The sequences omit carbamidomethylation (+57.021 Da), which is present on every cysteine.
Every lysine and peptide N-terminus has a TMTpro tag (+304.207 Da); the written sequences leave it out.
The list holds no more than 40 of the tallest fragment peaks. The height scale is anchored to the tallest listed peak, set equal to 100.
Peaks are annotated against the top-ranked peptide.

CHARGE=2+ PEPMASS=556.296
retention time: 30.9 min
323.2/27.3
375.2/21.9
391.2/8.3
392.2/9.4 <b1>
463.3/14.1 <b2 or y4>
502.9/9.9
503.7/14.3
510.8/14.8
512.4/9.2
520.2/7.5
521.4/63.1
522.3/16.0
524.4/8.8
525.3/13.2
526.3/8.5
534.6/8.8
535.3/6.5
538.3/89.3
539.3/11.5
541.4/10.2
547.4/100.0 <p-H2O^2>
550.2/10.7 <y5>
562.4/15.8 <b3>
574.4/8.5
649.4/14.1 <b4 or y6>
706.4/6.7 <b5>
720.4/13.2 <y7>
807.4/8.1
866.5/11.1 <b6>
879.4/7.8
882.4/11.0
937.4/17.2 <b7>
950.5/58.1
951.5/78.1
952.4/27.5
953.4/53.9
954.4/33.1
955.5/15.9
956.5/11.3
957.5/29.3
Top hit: SAVSGCAR
Estimated confidence: 99%
Could also be: nothing close
PTMs: only the fixed ones; Theoretical neutral mass: 1110.5776 Da; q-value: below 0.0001; Measured neutral mass: 1110.577 Da; Order not fixed by the main ion series: A2-V3, S4-G5

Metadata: Sample species: Streptomyces formicae. Recorded for this sample: material: whole-cell biomass; medium: SFM agar; time: 5 days growth. Peptides were generated by digestion with trypsin. The instrument was Orbitrap Eclipse, and the fragmentation method was CID. Fragment tolerance: 0.5 m/z.